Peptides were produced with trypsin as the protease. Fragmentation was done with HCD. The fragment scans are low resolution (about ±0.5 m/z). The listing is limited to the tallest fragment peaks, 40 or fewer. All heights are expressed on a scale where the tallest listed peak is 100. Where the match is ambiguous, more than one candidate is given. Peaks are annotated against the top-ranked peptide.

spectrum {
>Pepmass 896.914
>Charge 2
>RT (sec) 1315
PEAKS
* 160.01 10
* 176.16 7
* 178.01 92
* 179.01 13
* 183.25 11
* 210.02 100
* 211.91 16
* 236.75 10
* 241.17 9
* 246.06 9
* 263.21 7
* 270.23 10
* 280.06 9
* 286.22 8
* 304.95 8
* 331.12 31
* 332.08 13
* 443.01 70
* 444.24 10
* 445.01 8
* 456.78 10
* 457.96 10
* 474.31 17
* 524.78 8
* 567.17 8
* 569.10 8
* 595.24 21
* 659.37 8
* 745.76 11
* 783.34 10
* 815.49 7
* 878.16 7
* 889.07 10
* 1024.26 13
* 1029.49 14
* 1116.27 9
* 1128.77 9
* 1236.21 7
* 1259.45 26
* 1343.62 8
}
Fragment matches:
m/z 331.12: y3
m/z 1259.45: y11
m/z 1029.49: y9
m/z 745.76: y13 2+
m/z 1116.27: b10-H2O
m/z 1343.62: y12-NH3
m/z 286.22: b3-H2O
m/z 659.37: y6
m/z 878.16: b8
First choice: SSEETDDNKQNTLPSK 0.90
PTMs: none | Calculated monoisotopic mass: 1791.8123 Da | Share of listed intensity explained: 18% | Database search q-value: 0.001 | Specificity: one end was not made by the enzyme | Order not fixed by the main ion series: S1-E3, E4-T5, K9-Q10, N11-L13, P14-K16